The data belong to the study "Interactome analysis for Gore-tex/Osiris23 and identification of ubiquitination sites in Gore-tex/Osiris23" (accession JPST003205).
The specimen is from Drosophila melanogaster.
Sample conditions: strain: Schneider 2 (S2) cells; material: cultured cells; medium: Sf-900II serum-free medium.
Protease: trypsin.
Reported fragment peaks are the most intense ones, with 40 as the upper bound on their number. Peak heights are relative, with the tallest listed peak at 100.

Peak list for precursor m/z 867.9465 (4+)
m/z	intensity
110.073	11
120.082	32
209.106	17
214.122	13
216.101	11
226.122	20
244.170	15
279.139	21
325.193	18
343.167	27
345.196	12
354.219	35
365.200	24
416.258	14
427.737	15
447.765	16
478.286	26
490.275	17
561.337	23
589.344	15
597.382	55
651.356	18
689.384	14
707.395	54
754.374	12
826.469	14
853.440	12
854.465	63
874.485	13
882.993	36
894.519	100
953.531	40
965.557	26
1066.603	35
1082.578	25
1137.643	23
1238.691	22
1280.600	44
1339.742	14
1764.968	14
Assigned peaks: 244.170 (y2), 597.382 (y5), 894.519 (y8), 447.765 (y8^2+), 965.557 (y9), 1066.603 (y10), 1137.643 (y11), 1238.691 (y12), 1339.742 (y13), 1764.968 (y17), 882.993 (y17^2+), 209.106 (b2), 365.200 (b4), 478.286 (b5), 707.395 (b7), 854.465 (b8), 427.737 (b8^2+), 953.531 (b9), 1082.578 (b10), 874.485 (y17-NH3^2+), 689.384 (b7-H2O), 345.196 (b7-H2O^2+), 826.469 (a8), 216.101 (TN internal), 226.122 (PQ internal), 325.193 (NLP internal), 354.219 (PQK internal), 490.275 (LTQF internal), 651.356 (PAEPQK internal), 110.073 (immonium H), 120.082 (immonium F)
Best match: HAGVLTQFVEM[+15.9949]M[+15.9949]TNLPLNTTTATAPAEPQKPK
ID confidence: confident, 99%
Mods: oxidation on M11 and oxidation on M12; Calculated mass: 3467.7429 Da; Bond coverage: 16 of 31; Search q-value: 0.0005; Protein match: Protein ref(2)P (ref(2)P, P14199); Residues the ladder does not order: H1-A2, G3-V4, T6-Q7, M11-L15, P16-T19, P25-E27, P28-K30, P31-K32